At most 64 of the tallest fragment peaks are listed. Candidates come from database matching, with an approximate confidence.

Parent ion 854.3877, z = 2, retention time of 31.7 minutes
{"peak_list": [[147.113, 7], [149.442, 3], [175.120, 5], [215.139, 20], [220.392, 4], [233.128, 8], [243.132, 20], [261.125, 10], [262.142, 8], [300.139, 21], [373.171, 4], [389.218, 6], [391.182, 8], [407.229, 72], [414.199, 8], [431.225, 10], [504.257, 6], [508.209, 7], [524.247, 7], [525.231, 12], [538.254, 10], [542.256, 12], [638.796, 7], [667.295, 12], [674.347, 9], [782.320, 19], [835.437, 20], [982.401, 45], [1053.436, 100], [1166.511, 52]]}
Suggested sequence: LEGNQLAEADEFEDK (very high)
PTMs: none
Molecular formula: C72H110N18O30
Error: -1.6 ppm
Matched intensity: 66%
Measured neutral mass: 1706.761 Da
Stretches of unproven order: L1-E2, G3-N4, E8-A9
Matched peaks: y1 (147.113) | a2 (215.139) | b2 (243.132) | y2 (262.142) | y3-H2O (373.171) | y3 (391.182) | b4 (414.199) | b5-H2O (524.247) | b5-NH3 (525.231) | y4 (538.254) | b5 (542.256) | y11-H2O(2+) (638.796) | y5 (667.295) | y6 (782.320) | y8 (982.401) | y9 (1053.436) | y10 (1166.511)

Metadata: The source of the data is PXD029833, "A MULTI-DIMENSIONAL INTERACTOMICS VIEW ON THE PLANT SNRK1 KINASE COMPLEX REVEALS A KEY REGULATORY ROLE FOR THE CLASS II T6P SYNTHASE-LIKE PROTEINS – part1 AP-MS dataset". The origin of the sample is Arabidopsis thaliana. The digest was prepared with trypsin.